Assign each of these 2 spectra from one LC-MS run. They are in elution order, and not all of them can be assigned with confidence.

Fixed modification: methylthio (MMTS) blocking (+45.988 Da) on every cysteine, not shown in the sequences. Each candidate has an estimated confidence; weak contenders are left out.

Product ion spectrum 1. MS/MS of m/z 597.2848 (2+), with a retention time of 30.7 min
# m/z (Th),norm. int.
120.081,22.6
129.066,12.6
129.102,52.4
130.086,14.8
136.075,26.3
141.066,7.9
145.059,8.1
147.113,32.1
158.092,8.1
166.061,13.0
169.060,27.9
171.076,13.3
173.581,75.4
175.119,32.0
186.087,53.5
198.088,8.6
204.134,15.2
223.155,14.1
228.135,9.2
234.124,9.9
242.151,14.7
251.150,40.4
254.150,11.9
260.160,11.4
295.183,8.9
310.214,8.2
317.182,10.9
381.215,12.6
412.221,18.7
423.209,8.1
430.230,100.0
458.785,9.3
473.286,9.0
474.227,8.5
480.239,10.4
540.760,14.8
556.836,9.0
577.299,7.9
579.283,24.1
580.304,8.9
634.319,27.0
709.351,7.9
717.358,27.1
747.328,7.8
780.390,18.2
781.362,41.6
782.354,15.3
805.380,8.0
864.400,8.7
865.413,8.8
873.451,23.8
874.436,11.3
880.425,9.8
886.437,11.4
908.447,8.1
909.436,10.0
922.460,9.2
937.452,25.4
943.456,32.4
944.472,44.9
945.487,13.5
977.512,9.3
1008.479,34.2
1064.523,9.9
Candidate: unknown
Measured neutral mass: 1192.555 Da

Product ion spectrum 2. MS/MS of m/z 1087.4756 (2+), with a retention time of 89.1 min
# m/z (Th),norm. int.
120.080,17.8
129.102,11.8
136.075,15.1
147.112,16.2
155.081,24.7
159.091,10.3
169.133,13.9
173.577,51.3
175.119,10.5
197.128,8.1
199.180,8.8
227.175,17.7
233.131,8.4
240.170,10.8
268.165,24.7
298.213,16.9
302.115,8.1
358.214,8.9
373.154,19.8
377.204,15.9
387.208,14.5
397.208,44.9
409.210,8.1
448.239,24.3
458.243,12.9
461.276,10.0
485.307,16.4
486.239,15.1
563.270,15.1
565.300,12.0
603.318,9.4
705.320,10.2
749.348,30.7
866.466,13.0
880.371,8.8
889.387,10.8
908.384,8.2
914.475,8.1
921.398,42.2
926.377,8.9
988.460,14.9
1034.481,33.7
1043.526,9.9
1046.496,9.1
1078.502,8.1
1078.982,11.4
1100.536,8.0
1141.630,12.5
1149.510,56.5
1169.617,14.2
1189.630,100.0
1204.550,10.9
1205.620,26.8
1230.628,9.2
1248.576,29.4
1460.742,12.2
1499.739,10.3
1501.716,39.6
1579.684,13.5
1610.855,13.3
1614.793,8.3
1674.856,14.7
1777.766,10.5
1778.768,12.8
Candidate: RDGM[Oxidation]LGRTMDSWCIEWR
ID confidence: possible
Alternatives: RDGMLGRTM[Oxidation]DSWCIEWR (unlikely)
Same sequence; the site is what is uncertain.
Measured neutral mass: 2172.937 Da
Marked peaks for the first candidate: imm. W (159.09) | y1 (175.12) | y4 (603.32) | b9 (1034.48) | b10 (1149.51)

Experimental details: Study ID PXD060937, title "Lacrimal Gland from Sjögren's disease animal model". Taxon: Mus musculus. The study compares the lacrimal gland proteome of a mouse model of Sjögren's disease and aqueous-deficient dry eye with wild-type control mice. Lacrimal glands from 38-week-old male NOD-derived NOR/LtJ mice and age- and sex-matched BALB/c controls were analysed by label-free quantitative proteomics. Digested with trypsin. Peptides were fragmented with HCD and the spectra were recorded on Orbitrap Fusion ETD.